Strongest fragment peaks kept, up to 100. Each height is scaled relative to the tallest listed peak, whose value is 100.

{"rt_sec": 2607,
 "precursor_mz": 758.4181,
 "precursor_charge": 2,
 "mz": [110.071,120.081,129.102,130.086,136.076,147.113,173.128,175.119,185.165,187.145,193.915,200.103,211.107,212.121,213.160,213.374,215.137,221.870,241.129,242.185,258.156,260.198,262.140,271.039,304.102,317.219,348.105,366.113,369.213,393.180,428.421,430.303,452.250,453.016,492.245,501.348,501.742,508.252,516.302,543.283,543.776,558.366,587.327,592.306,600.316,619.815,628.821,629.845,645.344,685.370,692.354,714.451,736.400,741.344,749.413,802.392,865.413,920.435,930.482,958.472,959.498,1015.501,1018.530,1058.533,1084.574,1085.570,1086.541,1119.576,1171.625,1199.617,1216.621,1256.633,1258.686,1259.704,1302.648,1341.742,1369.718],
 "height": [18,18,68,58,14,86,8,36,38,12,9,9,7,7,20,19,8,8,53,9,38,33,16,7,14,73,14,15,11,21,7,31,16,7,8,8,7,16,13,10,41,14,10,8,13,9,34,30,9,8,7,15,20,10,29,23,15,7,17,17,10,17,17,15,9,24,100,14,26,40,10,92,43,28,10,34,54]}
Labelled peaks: 147.113 is y1 +K, 260.198 is y2 +L, 317.219 is y3 +G, 430.303 is y4 +L, 501.348 is y5 +A, 558.366 is y6 +G, 714.451 is y8 +GV, 1258.686 is y13, 629.845 is y13²⁺, 258.156 is b2 +TR, 802.392 is b7, 958.472 is b9 +GV, 1015.501 is b10 +G, 508.252 is b10²⁺, 1086.541 is b11 +A, 543.776 is b11²⁺, 1199.617 is b12 +L, 600.316 is b12²⁺, 1256.633 is b13 +G, 628.821 is b13²⁺, 1369.718 is b14 +L, 685.370 is b14²⁺, 129.102 is y1-H2O, 130.086 is y1-NH3, 242.185 is y2-H2O, 241.129 is b2-NH3, 393.180 is b7-NH3²⁺, 619.815 is b13-H2O²⁺, 930.482 is a9, 1171.625 is a12, 749.413 is precursor-H2O²⁺, 120.081 is Imm-F
Proposed peptide: TRPGNFEGVGALGLK
ID confidence: 0.99
Mods: none | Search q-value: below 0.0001 | Stretches of unproven order: T1-R2, P3-E7, G8-V9

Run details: The analysed material came from Maribacter sp. MAR_2009_72. Recorded for this sample: strain: MAR_2009_72 (DSM 29384); material: cells; medium: HaHa_100V with 0.3 g/L casamino acids; treatment: galactose; dose: 2 g/L; time: harvest at OD600 0.25. Digestion protease: trypsin. The fragmentation method was HCD, and the measurements were made on Q Exactive HF.